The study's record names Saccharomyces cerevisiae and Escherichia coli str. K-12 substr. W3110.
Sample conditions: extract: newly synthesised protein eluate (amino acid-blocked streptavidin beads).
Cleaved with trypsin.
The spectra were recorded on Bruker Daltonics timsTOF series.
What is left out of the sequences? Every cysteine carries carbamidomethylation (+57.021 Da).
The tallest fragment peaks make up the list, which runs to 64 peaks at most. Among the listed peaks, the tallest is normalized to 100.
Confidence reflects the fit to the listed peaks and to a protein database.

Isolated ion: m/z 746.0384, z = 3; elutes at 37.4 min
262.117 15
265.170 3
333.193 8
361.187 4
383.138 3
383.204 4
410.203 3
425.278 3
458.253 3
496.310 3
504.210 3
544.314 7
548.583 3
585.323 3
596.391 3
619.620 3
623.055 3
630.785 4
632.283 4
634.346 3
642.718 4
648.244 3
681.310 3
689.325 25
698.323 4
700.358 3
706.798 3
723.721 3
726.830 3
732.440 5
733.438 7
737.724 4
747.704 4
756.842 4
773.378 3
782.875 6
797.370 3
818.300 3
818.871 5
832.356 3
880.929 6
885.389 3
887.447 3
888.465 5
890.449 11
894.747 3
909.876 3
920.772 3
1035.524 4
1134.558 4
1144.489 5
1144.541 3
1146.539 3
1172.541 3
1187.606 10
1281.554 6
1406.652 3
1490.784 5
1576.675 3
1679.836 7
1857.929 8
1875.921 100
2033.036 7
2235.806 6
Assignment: GFGVPTLIAVHPENDPKGEGMA, fairly high, 90%
Mods: none | Intensity explained: 49% | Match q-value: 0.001 | Measured neutral mass: 2235.093 Da | Termini: one end was not made by the enzyme
Assignments:
262.117 15 b3
265.170 3 ?
333.193 8 a4
361.187 4 b4
383.138 3 ?
383.204 4 ?
410.203 3 ?
425.278 3 int. PTLI
458.253 3 ?
496.310 3 int. PTLIA
504.210 3 ?
544.314 7 ?
548.583 3 ?
585.323 3 ?
596.391 3 ?
619.620 3 ?
623.055 3 ?
630.785 4 ?
632.283 4 y12-H2O²⁺
634.346 3 ?
642.718 4 ?
648.244 3 ?
681.310 3 ?
689.325 25 y7
698.323 4 ?
700.358 3 ?
706.798 3 ?
723.721 3 ?
726.830 3 ?
732.440 5 ?
733.438 7 ?
737.724 4 ?
747.704 4 ?
756.842 4 ?
773.378 3 ?
782.875 6 y15²⁺
797.370 3 ?
818.300 3 ?
818.871 5 ?
832.356 3 ?
880.929 6 y17-H2O²⁺
885.389 3 ?
887.447 3 ?
888.465 5 ?
890.449 11 ?
894.747 3 ?
909.876 3 ?
920.772 3 ?
1035.524 4 ?
1134.558 4 ?
1144.489 5 y11
1144.541 3 ?
1146.539 3 ?
1172.541 3 ?
1187.606 10 ?
1281.554 6 y12
1406.652 3 ?
1490.784 5 ?
1576.675 3 ?
1679.836 7 ?
1857.929 8 y18-H2O
1875.921 100 y18
2033.036 7 ?
2235.806 6 ?